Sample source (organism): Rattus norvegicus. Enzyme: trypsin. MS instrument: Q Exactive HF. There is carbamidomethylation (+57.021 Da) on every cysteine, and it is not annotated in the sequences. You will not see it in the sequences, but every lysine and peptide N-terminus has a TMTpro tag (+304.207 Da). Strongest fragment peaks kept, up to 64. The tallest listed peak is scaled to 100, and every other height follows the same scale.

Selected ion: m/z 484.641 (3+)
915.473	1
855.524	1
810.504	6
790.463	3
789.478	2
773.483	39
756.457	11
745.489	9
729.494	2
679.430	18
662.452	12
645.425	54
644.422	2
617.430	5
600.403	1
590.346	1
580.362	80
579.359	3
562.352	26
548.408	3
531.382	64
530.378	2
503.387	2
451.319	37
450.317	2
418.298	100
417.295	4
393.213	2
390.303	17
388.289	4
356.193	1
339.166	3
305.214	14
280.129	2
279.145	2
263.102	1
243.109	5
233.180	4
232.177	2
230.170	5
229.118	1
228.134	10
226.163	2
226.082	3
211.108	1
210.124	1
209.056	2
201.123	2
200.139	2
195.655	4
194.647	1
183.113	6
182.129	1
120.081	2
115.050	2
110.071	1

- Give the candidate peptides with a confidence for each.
    ILNQVEK 99%

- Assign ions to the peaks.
  451.319 y1; 226.163 y1(2+); 580.362 y2; 679.430 y3; 418.298 b1; 531.382 b2; 645.425 b3; 773.483 b4; 562.352 y2-18; 789.478 y4-18; 790.463 y4-17; 756.457 b4-17; 855.524 b5-17; 390.303 a1; 503.387 a2; 617.430 a3; 745.489 a4; 200.139 internal LN-28; 201.123 internal VE-28; 211.108 internal VE-18; 228.134 internal LN; 229.118 internal VE; 243.109 internal NQ; 356.193 internal LNQ; 305.214 whole tag

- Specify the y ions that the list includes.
  y1, y2 and y3.

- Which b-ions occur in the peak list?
  b1, b2, b3 and b4.

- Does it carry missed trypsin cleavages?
  No.